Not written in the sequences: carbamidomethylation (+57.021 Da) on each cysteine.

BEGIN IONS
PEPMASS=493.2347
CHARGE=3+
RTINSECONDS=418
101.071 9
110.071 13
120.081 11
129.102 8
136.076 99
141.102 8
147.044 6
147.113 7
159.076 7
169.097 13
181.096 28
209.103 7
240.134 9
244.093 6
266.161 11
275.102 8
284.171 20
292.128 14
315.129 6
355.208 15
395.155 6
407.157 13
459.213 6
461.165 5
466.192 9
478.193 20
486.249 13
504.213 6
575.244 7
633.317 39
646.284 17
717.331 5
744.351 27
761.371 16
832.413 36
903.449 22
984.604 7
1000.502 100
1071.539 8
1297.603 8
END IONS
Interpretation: YQDAPAAQFMAHK
Confidence in the match: 99%
Intensity explained: 88%; Bond coverage: 11 of 12; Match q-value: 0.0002; Precursor neutral mass: 1476.682 Da
Annotated peaks: 1000.502 (y9+), 136.076 (imm(Y)), 633.317 (y5+), 832.413 (y7+), 744.351 (y6-NH3+), 903.449 (y8+), 284.171 (y2+), 478.193 (b4+), 646.284 (b6+), 761.371 (y6+), 355.208 (y3+), 292.128 (b2+), 407.157 (b3+), 169.097 (int. AP), 110.071 (imm(H)), 486.249 (y4+), 266.161 (y2-H2O+), 120.081 (imm(F)), 101.071 (imm(Q)), 240.134 (int. APA), 141.102 (int. AP-CO), 129.102 (y1-H2O+), 1297.603 (y12-NH3+), 275.102 (b2-NH3+), 1071.539 (y10+), 209.103 (int. AH), 147.113 (y1+), 575.244 (b5+), 315.129 (int. QDA), 244.093 (int. QD), 461.165 (b4-NH3+)

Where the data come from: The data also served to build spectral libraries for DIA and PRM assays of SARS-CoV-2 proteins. Digestion: trypsin. Instrument | Orbitrap Fusion Lumos.